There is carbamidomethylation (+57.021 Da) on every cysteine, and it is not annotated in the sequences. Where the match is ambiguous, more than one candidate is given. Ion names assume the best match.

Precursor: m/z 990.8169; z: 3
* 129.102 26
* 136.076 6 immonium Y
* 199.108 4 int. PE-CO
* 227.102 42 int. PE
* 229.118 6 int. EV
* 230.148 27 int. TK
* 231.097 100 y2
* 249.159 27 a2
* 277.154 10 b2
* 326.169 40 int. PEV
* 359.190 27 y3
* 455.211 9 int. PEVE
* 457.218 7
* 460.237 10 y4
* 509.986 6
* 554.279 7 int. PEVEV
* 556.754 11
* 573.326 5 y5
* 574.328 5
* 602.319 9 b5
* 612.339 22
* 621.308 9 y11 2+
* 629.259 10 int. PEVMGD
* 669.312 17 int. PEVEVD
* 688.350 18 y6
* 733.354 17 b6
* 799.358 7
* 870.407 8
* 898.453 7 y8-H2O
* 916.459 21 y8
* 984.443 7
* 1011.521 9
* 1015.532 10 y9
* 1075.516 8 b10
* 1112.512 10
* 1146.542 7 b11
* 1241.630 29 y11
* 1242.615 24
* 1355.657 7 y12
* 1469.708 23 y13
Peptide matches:
1. YLPEVMGDGLANQINNPEVEVDITKPD	very strong
Chemical formula: C129H204N32O46S | Theoretical neutral mass: 2969.4328 Da | Precursor mass error: -1.3 ppm | Share of listed intensity explained: 78% | Bonds covered: 15 of 26 | Source protein: Glypican-1 (GPC1, P35052) | Residues: 424-450 | Observed mass: 2969.429 Da

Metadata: Organism(s): Homo sapiens. Method used for fragmentation: HCD.